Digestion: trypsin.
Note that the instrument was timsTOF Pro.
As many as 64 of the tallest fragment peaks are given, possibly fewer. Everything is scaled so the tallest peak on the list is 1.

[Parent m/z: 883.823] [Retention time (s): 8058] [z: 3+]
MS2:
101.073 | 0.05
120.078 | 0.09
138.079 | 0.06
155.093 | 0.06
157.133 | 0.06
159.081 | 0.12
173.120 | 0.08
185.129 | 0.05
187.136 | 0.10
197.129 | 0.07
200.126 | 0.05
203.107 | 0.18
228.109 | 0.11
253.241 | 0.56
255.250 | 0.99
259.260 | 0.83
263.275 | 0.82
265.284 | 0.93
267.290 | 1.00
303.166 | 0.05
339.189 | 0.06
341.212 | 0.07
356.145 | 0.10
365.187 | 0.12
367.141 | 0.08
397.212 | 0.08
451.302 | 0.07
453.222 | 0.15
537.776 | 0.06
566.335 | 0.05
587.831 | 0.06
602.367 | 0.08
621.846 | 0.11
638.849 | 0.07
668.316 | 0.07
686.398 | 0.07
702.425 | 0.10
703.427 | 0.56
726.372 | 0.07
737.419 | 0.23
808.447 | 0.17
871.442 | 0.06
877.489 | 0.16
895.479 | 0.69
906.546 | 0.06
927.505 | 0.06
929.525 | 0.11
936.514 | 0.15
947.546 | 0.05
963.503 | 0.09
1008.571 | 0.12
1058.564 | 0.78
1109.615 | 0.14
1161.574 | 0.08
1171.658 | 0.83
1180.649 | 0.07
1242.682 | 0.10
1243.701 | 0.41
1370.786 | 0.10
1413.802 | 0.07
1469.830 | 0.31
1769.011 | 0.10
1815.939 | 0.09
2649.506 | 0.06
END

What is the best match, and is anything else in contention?
[TMTpro]-PVTTPEEIAQVATISANGDK[TMTpro]
Chance of being right: 99%
Alternative assignments: -

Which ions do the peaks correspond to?
y_4	737.419
y_5	808.447
y_6	895.479
y_7	1008.571
y_8	1109.615
y_9	1180.649
b_4	703.427
b_6	929.525
b_7	1058.564
b_8	1171.658
b_9	1242.682
b_11	1469.830
PEE internal	356.145

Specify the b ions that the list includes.
b4, b6, b7, b8, b9 and b11.

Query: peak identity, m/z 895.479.
The signal at m/z 895.479 corresponds to y_6, namely the last 6 residues (SANGDK), charge 1+.

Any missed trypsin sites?
None.

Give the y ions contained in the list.
y4, y5, y6, y7, y8 and y9.